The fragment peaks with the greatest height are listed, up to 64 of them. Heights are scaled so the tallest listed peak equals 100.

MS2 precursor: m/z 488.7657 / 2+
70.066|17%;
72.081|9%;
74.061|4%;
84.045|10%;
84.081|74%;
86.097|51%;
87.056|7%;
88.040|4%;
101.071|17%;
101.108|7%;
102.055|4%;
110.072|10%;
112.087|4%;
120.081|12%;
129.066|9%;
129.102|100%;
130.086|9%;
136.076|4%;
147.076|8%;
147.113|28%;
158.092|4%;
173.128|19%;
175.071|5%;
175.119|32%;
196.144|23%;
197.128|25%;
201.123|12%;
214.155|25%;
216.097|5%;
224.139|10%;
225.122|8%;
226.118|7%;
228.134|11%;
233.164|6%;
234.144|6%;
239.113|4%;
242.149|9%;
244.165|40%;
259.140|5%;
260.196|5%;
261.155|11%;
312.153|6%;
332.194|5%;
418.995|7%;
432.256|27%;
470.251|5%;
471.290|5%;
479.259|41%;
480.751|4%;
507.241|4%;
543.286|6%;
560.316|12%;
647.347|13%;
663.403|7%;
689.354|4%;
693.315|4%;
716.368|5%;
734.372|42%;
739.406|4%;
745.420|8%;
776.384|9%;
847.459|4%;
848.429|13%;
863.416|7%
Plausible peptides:
#1 QLSSQGTVR picked at isotope +1 (prob. 90%)
#2 KCSVNLANK (prob. 5%)
Modifications: none
Elemental formula: C39H70N14O15
Intensity explained: 38%
Fragment matches for the leading candidate: [(175.12, "y1"), (432.26, "y4"), (560.32, "y5"), (647.35, "y6"), (734.37, "y7"), (847.46, "y8"), (242.15, "b2"), (158.09, "y1-NH3"), (543.29, "y5-NH3"), (716.37, "y7-H2O"), (224.14, "b2-H2O"), (225.12, "b2-NH3"), (312.15, "b3-NH3"), (101.07, "a1"), (214.16, "a2"), (479.26, "p-H2O++"), (72.08, "imm V"), (74.06, "imm T"), (84.05, "imm Q-NH3"), (86.10, "imm L/I"), (112.09, "imm R-NH3")]

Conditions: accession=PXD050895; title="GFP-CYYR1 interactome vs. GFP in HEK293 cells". Sampled organism(s): Homo sapiens. Sample details: strain: HEK293; material: cell lysate; extract: GFP-Trap affinity pull-down. Peptides were generated by digestion with trypsin. Instrument: Q Exactive HF-X (fragmentation by HCD).